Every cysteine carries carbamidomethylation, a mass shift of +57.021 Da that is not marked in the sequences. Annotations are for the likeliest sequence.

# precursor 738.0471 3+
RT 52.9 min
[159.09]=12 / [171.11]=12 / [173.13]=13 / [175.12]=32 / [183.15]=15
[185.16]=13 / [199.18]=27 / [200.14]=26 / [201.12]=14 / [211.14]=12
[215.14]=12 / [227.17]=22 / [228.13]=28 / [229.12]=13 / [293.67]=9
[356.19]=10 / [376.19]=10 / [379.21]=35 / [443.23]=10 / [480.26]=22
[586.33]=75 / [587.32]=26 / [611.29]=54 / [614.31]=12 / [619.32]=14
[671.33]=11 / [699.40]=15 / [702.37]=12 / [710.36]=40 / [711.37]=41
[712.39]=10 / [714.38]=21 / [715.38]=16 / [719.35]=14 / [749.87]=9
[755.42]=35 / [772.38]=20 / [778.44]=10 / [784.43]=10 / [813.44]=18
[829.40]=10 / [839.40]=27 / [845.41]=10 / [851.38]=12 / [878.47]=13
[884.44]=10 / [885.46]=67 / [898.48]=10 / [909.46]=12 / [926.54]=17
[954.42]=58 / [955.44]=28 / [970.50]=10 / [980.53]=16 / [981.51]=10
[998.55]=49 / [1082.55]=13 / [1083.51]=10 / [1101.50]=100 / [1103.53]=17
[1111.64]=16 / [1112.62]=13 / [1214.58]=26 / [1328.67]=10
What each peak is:
ion	m/z
y1 +R	175.12
y3 +GF	379.21
y4 +T	480.26
y5 +M	611.29
y6 +V	710.36
y7 +E	839.40
y8 +D	954.42
y9 +F	1101.50
y10 +I	1214.58
b2 +IT	215.14
b7	772.38
b8 +L	885.46
b8++	443.23
b9 +L	998.55
b10 +I	1111.64
b9-H2O	980.53
b9-NH3	981.51
internal LL-CO	199.18
internal EV-CO	201.12
internal LL	227.17
internal EV	229.12
internal IFD	376.19
Best match: ITKENDALLIFDEVMTGFR [confident]
PTMs: none | Theoretical neutral mass: 2211.1246 Da | Mass error: -2.3 ppm | Share of listed intensity explained: 49% | Bond coverage: 12 of 18 | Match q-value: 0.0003 | Observed mass: 2211.119 Da

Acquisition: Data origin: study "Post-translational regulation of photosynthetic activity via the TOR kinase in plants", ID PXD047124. Material from Nicotiana benthamiana was analysed. Experimental condition: material: leaf; treatment: vehicle (DMSO). Digestion protease: trypsin. Note that the data were acquired on Q Exactive with HCD fragmentation.